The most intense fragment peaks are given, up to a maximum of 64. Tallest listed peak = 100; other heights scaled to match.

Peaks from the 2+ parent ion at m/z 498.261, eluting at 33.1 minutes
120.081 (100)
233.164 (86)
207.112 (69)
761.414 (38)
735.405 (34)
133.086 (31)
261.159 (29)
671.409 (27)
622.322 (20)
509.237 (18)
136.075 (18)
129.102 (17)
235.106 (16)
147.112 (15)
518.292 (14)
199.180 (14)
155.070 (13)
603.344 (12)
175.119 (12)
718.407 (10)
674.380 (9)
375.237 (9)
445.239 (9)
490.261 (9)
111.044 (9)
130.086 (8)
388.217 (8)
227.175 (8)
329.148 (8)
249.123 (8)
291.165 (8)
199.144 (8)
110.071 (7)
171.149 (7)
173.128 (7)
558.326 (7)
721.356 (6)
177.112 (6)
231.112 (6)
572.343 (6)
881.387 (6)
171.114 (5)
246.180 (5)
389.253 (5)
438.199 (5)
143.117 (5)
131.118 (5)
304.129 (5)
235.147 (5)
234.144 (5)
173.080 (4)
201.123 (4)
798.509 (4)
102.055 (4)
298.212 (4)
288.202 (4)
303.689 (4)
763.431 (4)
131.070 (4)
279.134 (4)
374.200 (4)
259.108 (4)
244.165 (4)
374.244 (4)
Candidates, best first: {"SFSALDSLR": "99%"}
Mods: none | Formula: C43H70N12O15 | Matched intensity: 33%
Assigned peaks:
175.119	y1
288.202	y2
375.237	y3
490.261	y4
603.344	y5
674.380	y6
761.414	y7
235.106	b2
304.129	b3-H2O
207.112	a2
120.081	immonium F

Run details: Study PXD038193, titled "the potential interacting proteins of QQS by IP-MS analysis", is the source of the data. The biological source of the sample is Arabidopsis thaliana. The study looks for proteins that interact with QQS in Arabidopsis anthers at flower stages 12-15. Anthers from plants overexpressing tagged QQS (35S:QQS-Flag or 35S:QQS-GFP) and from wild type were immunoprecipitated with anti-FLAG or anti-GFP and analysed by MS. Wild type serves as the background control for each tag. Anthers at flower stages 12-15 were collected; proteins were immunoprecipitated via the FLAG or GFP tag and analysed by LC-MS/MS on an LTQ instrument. Conditions of this sample: material: anthers; time: flower stage 12-15; genotype: wild type; extract: anti-FLAG immunoprecipitation. Digested with trypsin. The peptide ions were fragmented by HCD; the mass spectrometer was LTQ.